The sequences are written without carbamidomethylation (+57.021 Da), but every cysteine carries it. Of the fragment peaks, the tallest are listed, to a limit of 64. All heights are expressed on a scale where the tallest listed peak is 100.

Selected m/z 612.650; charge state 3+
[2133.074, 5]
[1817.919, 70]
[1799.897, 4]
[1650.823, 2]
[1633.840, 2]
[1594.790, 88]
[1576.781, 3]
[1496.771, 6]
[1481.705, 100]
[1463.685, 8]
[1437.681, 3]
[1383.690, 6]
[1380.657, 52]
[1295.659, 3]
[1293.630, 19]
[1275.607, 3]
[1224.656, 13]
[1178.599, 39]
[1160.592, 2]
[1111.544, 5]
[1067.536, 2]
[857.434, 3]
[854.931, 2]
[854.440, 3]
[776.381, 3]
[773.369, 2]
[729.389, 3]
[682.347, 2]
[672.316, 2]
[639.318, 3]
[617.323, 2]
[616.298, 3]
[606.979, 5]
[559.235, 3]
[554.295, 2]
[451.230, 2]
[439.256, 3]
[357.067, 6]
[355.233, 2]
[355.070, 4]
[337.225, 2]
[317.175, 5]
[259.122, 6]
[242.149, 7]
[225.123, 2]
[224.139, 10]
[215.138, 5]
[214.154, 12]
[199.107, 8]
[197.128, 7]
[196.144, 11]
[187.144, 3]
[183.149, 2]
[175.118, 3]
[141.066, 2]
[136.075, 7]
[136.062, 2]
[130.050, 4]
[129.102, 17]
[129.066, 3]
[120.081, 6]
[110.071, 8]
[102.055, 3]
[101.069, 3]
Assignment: QLITSDASNIRNSNFR (very strong)
Mods: none
Molecular formula: C76H126N26O27
Calculated mass: 1834.9286 Da
Explained intensity: 63%
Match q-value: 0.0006
Order taken from the database: A7-F15
Peak assignments:
a1 101.069
immonium F 120.081
y1 175.118
internal-IT-CO 187.144
internal-IT-H2O 197.128
a2 214.154
internal-IT 215.138
b2-H2O 224.139
b2-NH3 225.123
b2 242.149
b3-H2O 337.225
b3 355.233
b4-NH3 439.256
precursor-NH3+++ 606.979
y6-NH3 776.381
y15++ 854.440
y10-H2O 1160.592
y10 1178.599
y11-H2O 1275.607
y11 1293.630
b12-H2O 1295.659
y12 1380.657
b13-NH3 1383.690
y13-H2O 1463.685
y13 1481.705
y14-H2O 1576.781
y14 1594.790

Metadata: Origin (species): Mus musculus. Protease: none. Instrument of acquisition: Q Exactive.